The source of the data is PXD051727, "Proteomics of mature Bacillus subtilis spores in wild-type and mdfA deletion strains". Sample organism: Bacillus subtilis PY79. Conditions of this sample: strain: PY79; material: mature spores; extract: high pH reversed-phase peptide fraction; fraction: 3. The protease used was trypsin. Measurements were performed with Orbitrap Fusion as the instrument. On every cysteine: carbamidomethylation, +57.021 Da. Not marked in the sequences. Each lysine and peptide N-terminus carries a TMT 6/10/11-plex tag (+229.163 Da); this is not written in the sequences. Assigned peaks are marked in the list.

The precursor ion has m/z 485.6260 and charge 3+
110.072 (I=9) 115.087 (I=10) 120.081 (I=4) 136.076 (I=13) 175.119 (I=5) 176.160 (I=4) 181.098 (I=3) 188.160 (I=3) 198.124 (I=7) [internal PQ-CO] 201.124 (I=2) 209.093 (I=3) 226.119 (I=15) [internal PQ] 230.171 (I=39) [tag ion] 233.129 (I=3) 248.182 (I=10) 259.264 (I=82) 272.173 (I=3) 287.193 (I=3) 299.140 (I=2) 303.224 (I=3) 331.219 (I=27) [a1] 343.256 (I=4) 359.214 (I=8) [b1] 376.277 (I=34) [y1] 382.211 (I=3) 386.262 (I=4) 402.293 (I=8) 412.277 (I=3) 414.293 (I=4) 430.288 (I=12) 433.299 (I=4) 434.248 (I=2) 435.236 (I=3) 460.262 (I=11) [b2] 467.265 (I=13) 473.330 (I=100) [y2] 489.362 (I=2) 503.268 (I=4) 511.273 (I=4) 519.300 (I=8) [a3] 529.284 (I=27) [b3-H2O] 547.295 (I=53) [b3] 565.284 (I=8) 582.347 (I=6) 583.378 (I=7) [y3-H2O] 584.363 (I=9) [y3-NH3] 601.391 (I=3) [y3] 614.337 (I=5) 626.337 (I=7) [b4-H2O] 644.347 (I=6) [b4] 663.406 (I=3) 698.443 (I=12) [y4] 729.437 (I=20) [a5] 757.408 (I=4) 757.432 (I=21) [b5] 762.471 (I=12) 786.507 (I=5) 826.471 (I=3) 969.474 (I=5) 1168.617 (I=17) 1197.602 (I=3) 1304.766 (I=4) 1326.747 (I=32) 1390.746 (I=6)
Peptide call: ETSPIPQPK
Confidence: 99%
Chemical formula: C60[13C]8H113N13[15N]2O19
Calculated monoisotopic mass: 1453.8546 Da
Backbone bonds with an ion: 8 of 8
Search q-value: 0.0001
Precursor neutral mass: 1453.856 Da